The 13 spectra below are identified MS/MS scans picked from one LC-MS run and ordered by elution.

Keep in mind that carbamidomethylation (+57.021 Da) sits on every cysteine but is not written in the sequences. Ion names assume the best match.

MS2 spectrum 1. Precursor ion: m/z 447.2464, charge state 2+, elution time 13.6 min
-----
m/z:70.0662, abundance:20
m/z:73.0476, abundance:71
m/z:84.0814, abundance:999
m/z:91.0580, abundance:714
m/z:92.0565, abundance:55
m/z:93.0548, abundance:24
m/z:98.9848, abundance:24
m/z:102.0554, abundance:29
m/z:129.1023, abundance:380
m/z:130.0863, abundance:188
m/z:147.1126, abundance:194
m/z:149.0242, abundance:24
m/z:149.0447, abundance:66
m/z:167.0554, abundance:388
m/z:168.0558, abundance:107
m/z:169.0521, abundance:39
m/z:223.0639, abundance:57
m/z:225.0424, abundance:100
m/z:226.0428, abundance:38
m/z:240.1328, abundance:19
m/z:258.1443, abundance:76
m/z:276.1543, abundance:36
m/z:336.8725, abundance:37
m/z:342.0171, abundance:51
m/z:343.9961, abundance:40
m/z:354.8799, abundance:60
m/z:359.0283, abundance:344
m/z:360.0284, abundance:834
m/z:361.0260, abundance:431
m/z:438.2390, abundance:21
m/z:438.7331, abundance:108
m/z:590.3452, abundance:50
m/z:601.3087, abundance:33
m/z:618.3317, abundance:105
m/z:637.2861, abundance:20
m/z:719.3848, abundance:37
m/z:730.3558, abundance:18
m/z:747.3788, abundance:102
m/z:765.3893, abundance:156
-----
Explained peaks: 147.1126 y(1) | 276.1543 y(2) | 765.3893 y(6) | 618.3317 b(5) | 747.3788 b(6) | 129.1023 y(1)-H2O | 130.0863 y(1)-NH3 | 258.1443 y(2)-H2O | 601.3087 b(5)-NH3 | 730.3558 b(6)-NH3 | 719.3848 a(6) | 438.2390 p-H2O++ | 438.7331 p-NH3++ | 84.0814 K-NH3 immonium | 102.0554 E immonium
Peptide: KFRGEEK [secure, 99%]

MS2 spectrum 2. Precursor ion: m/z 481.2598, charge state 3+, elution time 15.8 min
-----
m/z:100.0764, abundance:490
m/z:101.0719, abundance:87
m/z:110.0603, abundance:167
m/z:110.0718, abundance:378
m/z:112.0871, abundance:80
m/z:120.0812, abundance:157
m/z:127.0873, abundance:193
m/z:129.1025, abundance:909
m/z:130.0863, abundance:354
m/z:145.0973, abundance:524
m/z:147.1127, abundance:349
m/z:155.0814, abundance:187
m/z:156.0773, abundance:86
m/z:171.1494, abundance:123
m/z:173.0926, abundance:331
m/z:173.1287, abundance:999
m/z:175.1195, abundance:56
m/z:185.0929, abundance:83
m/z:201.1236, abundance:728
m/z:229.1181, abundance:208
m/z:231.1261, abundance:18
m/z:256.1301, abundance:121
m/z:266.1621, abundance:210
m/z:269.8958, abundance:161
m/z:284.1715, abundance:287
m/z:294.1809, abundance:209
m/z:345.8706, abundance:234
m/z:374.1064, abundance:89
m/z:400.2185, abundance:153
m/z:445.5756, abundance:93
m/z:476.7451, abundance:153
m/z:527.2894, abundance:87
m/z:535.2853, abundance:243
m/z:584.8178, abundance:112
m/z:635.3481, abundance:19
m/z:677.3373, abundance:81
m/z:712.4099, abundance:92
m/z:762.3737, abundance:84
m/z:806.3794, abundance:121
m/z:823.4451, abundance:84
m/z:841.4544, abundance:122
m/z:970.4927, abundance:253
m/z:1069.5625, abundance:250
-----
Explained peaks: 147.1127 y(1) | 284.1715 y(2) | 527.2894 y(4) | 712.4099 y(6) | 841.4544 y(7) | 970.4927 y(8) | 1069.5625 y(9) | 535.2853 y(9)++ | 584.8178 y(10)++ | 635.3481 y(11)++ | 173.0926 b(2) | 129.1025 y(1)-H2O | 130.0863 y(1)-NH3 | 266.1621 y(2)-H2O | 823.4451 y(7)-H2O | 476.7451 y(8)-H2O++ | 155.0814 b(2)-H2O | 256.1301 b(3)-H2O | 145.0973 a(2) | 173.1287 int TV-CO | 201.1236 int TV | 229.1181 int VE | 110.0718 H immonium
Peptide: ATTVVEEGKDKHK [secure, 99%]

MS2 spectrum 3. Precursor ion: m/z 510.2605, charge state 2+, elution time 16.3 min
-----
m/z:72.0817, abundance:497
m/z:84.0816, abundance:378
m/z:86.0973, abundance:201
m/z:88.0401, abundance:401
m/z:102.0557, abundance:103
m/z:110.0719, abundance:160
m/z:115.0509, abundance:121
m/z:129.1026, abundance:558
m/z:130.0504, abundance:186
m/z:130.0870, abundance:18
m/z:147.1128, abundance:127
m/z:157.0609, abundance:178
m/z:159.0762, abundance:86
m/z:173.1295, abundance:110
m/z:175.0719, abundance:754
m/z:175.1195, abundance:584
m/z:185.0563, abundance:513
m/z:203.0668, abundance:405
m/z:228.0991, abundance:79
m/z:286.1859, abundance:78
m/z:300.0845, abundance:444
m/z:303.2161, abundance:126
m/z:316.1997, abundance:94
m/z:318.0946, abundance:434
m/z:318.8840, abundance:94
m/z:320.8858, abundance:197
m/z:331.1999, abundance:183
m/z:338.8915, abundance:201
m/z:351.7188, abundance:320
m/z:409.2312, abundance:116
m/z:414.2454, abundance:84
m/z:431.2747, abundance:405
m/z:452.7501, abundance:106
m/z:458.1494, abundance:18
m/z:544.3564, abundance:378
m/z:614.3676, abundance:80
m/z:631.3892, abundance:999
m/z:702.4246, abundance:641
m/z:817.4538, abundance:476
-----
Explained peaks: 175.1195 y(1) | 303.2161 y(2) | 431.2747 y(3) | 544.3564 y(4) | 631.3892 y(5) | 316.1997 y(5)++ | 702.4246 y(6) | 351.7188 y(6)++ | 817.4538 y(7) | 409.2312 y(7)++ | 452.7501 y(8)++ | 203.0668 b(2) | 318.0946 b(3) | 286.1859 y(2)-NH3 | 414.2454 y(3)-NH3 | 614.3676 y(5)-NH3 | 185.0563 b(2)-H2O | 300.0845 b(3)-H2O | 458.1494 b(5)-H2O | 88.0401 a(1) | 175.0719 a(2) | 159.0762 int AS | 84.0816 K-NH3 immonium | 86.0973 L/I immonium
Peptide: DSDASIQKR [secure, 99%]

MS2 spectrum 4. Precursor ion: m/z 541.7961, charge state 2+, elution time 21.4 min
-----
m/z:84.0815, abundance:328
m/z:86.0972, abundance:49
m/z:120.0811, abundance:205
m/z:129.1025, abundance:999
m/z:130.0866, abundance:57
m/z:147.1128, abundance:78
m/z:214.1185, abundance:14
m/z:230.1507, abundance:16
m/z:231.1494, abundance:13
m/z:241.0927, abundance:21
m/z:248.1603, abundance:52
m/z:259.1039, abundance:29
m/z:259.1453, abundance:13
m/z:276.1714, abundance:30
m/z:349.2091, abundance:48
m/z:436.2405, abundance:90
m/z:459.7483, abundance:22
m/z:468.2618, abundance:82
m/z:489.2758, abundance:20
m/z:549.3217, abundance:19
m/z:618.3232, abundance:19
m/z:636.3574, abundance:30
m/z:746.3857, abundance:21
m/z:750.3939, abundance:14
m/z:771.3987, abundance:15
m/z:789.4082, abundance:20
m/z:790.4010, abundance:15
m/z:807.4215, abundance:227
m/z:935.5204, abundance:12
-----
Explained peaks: 147.1128 y(1) | 248.1603 y(2) | 349.2091 y(3) | 436.2405 y(4) | 549.3217 y(5) | 636.3574 y(6) | 750.3939 y(7) | 807.4215 y(8) | 935.5204 y(9) | 468.2618 y(9)++ | 276.1714 b(2) | 129.1025 y(1)-H2O | 130.0866 y(1)-NH3 | 230.1507 y(2)-H2O | 789.4082 y(8)-H2O | 790.4010 y(8)-NH3 | 459.7483 y(9)-NH3++ | 259.1453 b(2)-NH3 | 241.0927 int GNS-H2O | 259.1039 int GNS | 84.0815 K-NH3 immonium | 86.0972 L/I immonium | 120.0811 F immonium
Peptide: FKGNSISTTK [secure, 99%]

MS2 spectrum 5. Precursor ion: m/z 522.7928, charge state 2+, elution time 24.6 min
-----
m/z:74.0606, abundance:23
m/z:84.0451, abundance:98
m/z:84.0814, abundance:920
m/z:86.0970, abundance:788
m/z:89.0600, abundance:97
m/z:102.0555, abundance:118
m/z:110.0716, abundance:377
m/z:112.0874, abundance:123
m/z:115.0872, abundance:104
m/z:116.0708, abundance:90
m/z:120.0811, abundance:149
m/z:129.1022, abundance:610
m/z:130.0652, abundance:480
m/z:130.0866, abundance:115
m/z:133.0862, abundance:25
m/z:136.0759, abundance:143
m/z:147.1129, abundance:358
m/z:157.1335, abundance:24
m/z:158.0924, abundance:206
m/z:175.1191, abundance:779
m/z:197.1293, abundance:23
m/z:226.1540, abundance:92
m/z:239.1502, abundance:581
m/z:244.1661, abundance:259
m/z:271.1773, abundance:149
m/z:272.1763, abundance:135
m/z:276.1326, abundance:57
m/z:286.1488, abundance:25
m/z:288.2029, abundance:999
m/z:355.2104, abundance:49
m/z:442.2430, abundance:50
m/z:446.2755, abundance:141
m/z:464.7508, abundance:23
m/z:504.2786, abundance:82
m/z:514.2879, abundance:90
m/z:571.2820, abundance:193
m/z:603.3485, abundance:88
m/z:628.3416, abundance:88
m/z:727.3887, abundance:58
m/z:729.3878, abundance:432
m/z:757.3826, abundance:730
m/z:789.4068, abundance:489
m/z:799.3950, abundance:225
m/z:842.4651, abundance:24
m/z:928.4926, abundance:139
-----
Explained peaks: 175.1191 y(1) | 288.2029 y(2) | 504.2786 y(4) | 603.3485 y(5) | 789.4068 y(7) | 442.2430 b(4) | 628.3416 b(6) | 757.3826 b(7) | 158.0924 y(1)-NH3 | 271.1773 y(2)-NH3 | 928.4926 y(8)-NH3 | 464.7508 y(8)-NH3++ | 239.1502 b(2)-NH3 | 729.3878 a(7) | 84.0451 E-H2O immonium | 86.0970 L/I immonium | 102.0555 E immonium | 112.0874 R-NH3 immonium
Peptide: VRGEVSEIR [secure, 99%]

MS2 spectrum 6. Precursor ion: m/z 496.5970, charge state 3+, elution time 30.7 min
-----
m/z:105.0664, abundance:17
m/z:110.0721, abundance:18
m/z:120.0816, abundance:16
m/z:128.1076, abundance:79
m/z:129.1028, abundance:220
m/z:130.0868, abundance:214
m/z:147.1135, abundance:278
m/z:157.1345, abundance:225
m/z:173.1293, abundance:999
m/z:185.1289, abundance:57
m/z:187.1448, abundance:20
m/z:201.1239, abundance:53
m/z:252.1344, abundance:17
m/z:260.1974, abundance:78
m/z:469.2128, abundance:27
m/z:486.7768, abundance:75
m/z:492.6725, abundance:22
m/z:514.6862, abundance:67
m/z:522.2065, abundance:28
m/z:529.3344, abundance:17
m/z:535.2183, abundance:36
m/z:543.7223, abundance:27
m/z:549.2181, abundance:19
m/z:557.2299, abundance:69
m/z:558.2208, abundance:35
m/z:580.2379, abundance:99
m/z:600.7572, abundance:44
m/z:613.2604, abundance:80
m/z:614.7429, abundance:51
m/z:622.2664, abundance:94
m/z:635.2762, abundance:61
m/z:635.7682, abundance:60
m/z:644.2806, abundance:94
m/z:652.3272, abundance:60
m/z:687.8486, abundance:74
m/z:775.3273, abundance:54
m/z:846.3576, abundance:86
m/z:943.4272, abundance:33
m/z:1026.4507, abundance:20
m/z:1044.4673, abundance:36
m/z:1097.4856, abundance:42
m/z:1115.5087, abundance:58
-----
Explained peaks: 147.1135 y(1) | 260.1974 y(2) | 529.3344 y(5) | 486.7768 y(9)++ | 652.3272 y(12)++ | 687.8486 y(13)++ | 185.1289 b(2) | 129.1028 y(1)-H2O | 130.0868 y(1)-NH3 | 157.1345 a(2)
Peptide: LADTDSRAEPATIK [probable, 90%]

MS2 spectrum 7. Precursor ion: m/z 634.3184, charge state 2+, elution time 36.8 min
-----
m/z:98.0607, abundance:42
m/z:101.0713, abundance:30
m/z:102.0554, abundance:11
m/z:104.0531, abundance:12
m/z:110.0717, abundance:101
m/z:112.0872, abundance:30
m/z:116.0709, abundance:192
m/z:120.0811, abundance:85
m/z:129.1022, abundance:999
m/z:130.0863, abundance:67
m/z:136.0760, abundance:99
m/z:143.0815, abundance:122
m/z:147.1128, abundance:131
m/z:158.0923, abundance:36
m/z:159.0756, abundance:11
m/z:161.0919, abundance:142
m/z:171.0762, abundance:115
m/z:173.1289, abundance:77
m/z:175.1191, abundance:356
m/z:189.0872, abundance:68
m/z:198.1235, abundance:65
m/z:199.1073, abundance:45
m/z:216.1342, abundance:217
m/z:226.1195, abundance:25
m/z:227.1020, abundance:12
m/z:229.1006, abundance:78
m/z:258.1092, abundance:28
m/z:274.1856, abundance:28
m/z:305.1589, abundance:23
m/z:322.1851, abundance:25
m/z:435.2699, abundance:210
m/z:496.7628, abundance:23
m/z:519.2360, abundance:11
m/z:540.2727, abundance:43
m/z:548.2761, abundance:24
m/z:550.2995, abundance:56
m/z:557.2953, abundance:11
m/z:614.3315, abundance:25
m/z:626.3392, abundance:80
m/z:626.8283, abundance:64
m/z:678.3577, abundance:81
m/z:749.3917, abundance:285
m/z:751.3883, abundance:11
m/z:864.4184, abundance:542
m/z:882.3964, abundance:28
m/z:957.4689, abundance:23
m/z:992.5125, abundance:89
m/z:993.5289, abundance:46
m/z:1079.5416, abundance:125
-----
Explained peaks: 175.1191 y(1) | 322.1851 y(2) | 435.2699 y(3) | 550.2995 y(4) | 678.3577 y(5) | 749.3917 y(6) | 864.4184 y(7) | 992.5125 y(8) | 496.7628 y(8)++ | 1079.5416 y(9) | 540.2727 y(9)++ | 189.0872 b(2) | 519.2360 b(5) | 158.0923 y(1)-NH3 | 305.1589 y(2)-NH3 | 171.0762 b(2)-H2O | 258.1092 b(3)-H2O | 161.0919 a(2) | 198.1235 int SK-H2O | 216.1342 int SK | 101.0713 Q immonium | 112.0872 R-NH3 immonium | 120.0811 F immonium
Peptide: STSKDAQDLFR [secure, 99%]

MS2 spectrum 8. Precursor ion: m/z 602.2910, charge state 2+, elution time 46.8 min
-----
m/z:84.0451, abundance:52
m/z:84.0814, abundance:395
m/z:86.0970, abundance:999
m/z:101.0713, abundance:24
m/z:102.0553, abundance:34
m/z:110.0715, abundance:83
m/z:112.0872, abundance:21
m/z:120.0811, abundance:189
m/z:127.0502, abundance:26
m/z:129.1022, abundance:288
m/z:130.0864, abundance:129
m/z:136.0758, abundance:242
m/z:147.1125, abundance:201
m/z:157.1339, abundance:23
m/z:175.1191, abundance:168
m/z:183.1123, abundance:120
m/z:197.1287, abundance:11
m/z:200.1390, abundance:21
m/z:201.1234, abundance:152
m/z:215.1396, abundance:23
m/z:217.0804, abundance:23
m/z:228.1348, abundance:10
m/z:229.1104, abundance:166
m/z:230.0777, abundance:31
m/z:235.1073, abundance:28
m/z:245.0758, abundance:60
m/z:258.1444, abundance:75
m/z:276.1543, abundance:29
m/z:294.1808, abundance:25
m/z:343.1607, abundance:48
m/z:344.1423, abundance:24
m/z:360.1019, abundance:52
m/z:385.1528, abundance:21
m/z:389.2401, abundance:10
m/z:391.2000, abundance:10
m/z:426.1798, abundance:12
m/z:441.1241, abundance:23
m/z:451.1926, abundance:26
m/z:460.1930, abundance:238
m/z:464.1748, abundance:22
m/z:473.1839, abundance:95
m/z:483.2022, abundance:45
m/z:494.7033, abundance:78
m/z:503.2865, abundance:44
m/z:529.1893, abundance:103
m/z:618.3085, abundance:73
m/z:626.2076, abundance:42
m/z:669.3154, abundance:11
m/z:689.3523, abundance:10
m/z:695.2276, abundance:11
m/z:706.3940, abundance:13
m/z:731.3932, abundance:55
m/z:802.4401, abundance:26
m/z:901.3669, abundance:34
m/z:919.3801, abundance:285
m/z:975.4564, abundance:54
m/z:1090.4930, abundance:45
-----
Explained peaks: 147.1125 y(1) | 276.1543 y(2) | 389.2401 y(3) | 503.2865 y(4) | 618.3085 y(5) | 731.3932 y(6) | 975.4564 y(8) | 1090.4930 y(9) | 344.1423 b(3) | 473.1839 b(4) | 129.1022 y(1)-H2O | 130.0864 y(1)-NH3 | 258.1444 y(2)-H2O | 201.1234 a(2) | 343.1607 int LDN | 360.1019 int DDE | 84.0451 E-H2O immonium | 84.0814 K-NH3 immonium | 86.0970 L/I immonium | 102.0553 E immonium
Peptide: LDDELDNIEK [secure, 99%]

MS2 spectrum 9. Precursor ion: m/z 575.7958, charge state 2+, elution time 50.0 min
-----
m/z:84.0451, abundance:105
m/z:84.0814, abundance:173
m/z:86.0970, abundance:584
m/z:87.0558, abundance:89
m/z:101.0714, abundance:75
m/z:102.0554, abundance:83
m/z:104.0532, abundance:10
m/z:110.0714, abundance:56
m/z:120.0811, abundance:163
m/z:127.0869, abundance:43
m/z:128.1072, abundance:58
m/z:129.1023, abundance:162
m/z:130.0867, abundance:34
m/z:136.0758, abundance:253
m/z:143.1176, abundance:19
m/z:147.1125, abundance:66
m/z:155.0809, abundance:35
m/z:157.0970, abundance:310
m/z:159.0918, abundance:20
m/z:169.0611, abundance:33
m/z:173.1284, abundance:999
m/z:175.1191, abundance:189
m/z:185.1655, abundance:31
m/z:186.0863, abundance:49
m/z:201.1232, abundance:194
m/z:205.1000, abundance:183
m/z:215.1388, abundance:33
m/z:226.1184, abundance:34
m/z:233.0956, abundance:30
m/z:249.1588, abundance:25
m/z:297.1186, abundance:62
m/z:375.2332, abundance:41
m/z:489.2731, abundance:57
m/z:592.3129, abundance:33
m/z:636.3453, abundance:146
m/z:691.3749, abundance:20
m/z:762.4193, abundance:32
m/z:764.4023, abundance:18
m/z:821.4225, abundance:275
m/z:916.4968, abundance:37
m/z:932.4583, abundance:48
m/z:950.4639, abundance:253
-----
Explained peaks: 175.1191 y(1) | 375.2332 y(3) | 489.2731 y(4) | 636.3453 y(5) | 764.4023 y(6) | 821.4225 y(7) | 950.4639 y(8) | 201.1232 b(2) | 932.4583 y(8)-H2O | 173.1284 a(2) | 186.0863 int GQ | 84.0451 E-H2O immonium | 86.0970 L/I immonium | 87.0558 N immonium | 101.0714 Q immonium | 102.0554 E immonium | 120.0811 F immonium
Peptide: SLEGQFNSLR [secure, 99%]

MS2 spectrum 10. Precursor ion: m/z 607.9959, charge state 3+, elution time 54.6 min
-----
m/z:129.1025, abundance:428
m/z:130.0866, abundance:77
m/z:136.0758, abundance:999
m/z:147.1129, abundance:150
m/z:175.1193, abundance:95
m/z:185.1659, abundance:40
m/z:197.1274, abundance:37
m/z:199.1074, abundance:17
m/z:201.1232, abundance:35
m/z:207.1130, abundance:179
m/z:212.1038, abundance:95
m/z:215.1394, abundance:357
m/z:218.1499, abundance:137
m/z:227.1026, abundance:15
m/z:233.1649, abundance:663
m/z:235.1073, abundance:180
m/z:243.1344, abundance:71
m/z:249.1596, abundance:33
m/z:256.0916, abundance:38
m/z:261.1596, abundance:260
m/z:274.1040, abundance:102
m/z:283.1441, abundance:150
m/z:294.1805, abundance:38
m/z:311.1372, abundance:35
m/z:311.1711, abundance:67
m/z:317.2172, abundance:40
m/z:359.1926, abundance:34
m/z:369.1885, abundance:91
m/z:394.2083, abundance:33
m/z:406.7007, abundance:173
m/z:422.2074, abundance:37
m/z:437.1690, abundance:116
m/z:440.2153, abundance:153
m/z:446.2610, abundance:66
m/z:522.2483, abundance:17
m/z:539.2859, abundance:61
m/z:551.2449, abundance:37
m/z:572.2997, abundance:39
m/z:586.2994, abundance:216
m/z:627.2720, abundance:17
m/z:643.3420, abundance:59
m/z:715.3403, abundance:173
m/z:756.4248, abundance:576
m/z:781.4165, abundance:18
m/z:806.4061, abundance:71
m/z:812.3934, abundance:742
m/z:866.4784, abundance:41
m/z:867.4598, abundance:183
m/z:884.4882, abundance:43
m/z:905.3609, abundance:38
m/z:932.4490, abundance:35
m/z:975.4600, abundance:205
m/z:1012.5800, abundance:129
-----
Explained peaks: 147.1129 y(1) | 218.1499 y(2) | 317.2172 y(3) | 446.2610 y(4) | 756.4248 y(7) | 884.4882 y(8) | 1012.5800 y(9) | 781.4165 y(14)++ | 261.1596 b(2) | 129.1025 y(1)-H2O | 130.0866 y(1)-NH3 | 201.1232 y(2)-NH3 | 866.4784 y(8)-H2O | 867.4598 y(8)-NH3 | 233.1649 a(2) | 207.1130 int YA-CO | 212.1038 int PN | 235.1073 int YA | 256.0916 int ASD-H2O | 274.1040 int ASD | 283.1441 int FY-CO | 311.1372 int FY | 311.1711 int PNV | 437.1690 int YASD | 440.2153 int PNVE | 539.2859 int PNVEV | 136.0758 Y immonium
Peptide: LFYASDIKQPNVEVAK [secure, 99%]

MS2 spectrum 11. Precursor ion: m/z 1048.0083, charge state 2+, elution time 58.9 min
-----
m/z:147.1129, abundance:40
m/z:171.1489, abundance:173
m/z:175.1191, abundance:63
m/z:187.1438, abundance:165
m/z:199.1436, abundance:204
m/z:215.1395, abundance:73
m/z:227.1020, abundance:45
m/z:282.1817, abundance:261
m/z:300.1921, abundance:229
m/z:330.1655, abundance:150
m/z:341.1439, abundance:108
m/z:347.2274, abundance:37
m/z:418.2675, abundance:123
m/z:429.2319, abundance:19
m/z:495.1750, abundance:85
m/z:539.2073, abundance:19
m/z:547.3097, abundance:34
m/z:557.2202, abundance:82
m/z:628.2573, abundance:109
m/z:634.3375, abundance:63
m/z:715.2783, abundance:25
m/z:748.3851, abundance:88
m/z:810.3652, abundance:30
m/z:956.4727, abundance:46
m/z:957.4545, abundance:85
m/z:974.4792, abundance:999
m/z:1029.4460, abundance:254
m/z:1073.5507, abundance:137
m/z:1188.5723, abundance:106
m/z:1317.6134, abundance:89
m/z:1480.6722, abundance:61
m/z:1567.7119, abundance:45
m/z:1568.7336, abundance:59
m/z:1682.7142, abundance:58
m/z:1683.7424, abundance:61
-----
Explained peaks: 147.1129 y(1) | 347.2274 y(3) | 418.2675 y(4) | 547.3097 y(5) | 634.3375 y(6) | 748.3851 y(7) | 974.4792 y(9) | 1073.5507 y(10) | 1188.5723 y(11) | 1317.6134 y(12) | 1480.6722 y(13) | 1567.7119 y(14) | 1682.7142 y(15) | 199.1436 b(2) | 300.1921 b(3) | 956.4727 y(9)-H2O | 957.4545 y(9)-NH3 | 282.1817 b(3)-H2O | 171.1489 a(2) | 187.1438 int TI-CO | 215.1395 int TI | 227.1020 int PE | 330.1655 int TID | 341.1439 int PEN | 429.2319 int VTID | 495.1750 int DSYE | 557.2202 int PENSE | 628.2573 int PENSEA
Peptide: VVTIDSYEDVPENSEASLK [secure, 99%]

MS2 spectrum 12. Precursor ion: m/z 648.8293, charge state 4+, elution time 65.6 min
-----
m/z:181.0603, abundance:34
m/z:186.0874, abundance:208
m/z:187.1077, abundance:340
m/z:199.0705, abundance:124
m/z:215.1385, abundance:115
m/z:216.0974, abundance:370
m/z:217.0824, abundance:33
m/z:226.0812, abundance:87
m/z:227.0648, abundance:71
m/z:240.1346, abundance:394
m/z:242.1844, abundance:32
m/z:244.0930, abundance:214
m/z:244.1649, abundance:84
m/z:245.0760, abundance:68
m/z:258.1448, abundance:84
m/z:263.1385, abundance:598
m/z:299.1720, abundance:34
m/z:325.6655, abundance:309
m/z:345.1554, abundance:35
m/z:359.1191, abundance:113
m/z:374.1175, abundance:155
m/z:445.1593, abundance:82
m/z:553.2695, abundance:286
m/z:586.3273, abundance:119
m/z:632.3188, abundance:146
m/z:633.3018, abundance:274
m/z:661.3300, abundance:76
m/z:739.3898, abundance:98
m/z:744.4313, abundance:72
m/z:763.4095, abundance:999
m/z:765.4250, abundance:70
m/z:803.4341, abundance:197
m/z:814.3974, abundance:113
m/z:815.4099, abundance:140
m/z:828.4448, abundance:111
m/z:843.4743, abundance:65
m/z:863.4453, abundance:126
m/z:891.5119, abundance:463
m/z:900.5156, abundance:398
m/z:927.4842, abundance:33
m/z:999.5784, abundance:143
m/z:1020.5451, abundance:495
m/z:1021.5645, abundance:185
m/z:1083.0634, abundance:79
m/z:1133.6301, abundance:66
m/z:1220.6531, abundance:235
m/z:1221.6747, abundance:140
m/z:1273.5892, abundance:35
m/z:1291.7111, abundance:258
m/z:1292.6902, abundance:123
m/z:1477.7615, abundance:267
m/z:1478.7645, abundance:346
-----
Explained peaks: 553.2695 y(4) | 325.6655 y(5)++ | 763.4095 y(6) | 891.5119 y(7) | 1020.5451 y(8) | 1133.6301 y(9) | 1220.6531 y(10) | 1291.7111 y(11) | 1477.7615 y(12) | 739.3898 y(12)++ | 803.4341 y(13)++ | 187.1077 b(2) | 632.3188 y(5)-H2O | 633.3018 y(5)-NH3 | 216.0974 int NE-CO | 217.0824 int ED-CO | 226.0812 int NE-H2O | 227.0648 int ED-H2O | 240.1346 int EK-H2O | 242.1844 int LK | 244.0930 int NE | 245.0760 int ED | 258.1448 int EK | 345.1554 int WAS | 359.1191 int NED | 374.1175 int EDE | 1478.7645 y(12) iso1
Peptide: SVNEDEEALKWASIEKLPTYNR [secure, 99%]

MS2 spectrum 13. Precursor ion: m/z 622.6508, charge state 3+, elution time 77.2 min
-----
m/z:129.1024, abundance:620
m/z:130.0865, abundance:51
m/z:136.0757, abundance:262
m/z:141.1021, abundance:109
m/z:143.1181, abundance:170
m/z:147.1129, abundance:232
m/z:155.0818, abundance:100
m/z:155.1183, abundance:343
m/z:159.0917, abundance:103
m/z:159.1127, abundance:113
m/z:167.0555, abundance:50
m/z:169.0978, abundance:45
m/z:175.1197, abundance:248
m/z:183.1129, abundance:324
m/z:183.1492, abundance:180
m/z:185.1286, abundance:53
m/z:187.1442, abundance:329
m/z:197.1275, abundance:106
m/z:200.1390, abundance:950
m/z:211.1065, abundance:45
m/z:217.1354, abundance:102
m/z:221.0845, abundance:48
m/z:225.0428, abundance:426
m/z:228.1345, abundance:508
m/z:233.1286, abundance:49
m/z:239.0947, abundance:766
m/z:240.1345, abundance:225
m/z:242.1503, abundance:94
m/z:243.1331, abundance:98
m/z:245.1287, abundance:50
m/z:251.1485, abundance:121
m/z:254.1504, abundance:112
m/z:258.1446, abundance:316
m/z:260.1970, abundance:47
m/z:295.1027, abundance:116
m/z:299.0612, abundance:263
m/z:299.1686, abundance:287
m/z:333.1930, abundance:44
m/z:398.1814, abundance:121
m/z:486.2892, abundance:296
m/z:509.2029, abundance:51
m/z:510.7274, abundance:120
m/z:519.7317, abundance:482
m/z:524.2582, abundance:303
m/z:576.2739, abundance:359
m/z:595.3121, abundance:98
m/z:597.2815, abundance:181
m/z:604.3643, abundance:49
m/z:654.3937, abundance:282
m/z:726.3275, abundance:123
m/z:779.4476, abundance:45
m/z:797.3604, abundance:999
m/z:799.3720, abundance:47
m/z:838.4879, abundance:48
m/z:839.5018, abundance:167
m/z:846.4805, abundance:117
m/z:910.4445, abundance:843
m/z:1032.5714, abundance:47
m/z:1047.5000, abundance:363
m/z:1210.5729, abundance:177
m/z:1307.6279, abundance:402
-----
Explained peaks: 175.1197 y(1) | 597.2815 y(4) | 726.3275 y(5) | 797.3604 y(6) | 910.4445 y(7) | 1047.5000 y(8) | 524.2582 y(8)++ | 1210.5729 y(9) | 1307.6279 y(10) | 228.1345 b(2) | 299.1686 b(3) | 211.1065 b(2)-NH3 | 200.1390 a(2) | 185.1286 int LA | 217.1354 int FP-CO | 245.1287 int FP | 251.1485 int HL | 398.1814 int PYH | 136.0757 Y immonium
Peptide: NLALFPYHLAEYVCR [secure, 99%]

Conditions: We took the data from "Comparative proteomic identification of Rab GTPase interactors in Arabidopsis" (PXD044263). The sample derives from Arabidopsis thaliana. Sample details: strain: Col-0; material: roots; treatment: naphthyl acetic acid; dose: 5 µM; time: 3 days after treatment (17 days growth); medium: 0.3x Murashige and Skoog, 1% sucrose, liquid; extract: anti-GFP co-immunoprecipitation of crosslinked microsomes. Digestion enzyme: trypsin. These spectra were measured on Q Exactive.